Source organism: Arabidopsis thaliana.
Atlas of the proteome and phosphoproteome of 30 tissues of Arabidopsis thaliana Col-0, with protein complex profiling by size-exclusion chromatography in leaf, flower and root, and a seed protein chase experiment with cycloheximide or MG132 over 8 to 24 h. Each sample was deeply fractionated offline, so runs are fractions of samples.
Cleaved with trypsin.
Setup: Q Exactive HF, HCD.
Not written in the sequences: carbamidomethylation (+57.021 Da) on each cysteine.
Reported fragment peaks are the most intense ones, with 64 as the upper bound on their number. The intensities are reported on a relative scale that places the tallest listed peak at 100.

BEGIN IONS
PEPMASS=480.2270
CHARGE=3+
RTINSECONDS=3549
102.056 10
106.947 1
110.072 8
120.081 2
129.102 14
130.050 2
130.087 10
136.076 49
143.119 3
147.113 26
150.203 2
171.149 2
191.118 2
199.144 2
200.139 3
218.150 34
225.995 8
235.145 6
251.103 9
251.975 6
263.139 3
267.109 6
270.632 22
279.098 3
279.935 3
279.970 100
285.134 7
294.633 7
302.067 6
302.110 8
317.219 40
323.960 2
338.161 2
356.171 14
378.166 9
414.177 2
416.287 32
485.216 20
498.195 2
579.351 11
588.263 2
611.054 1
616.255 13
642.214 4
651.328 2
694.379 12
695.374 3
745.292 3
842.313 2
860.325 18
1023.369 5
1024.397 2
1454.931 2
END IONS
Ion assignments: {"y1": 147.113, "y2": 218.150, "y3": 317.219, "y4": 416.287, "y5": 579.351, "y6": 694.379, "b3": 356.171, "b4": 485.216, "b5": 616.255, "b6": 745.292, "b7": 860.325, "y1-H2O": 129.102, "y1-NH3": 130.087, "y2-H2O": 200.139, "b3-H2O": 338.161, "b7-H2O": 842.313, "a2": 191.118, "a5": 588.263, "internal-VV-CO": 171.149, "internal-VV": 199.144, "internal-YV-CO": 235.145, "internal-DY-CO": 251.103, "internal-YV": 263.139, "internal-HE": 267.109, "internal-DY": 279.098, "internal-FH": 285.134, "internal-DYV": 378.166, "internal-FHE": 414.177, "E immonium": 102.056, "H immonium": 110.072, "F immonium": 120.081, "Y immonium": 136.076}
Proposed peptide: AFHEMEDYVVAK
Match probability: 99%
Monoisotopic mass: 1437.6599 Da
Mass error: -0.5 ppm
Backbone bonds with an ion: 9 of 11
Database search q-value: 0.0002
Observed mass: 1437.659 Da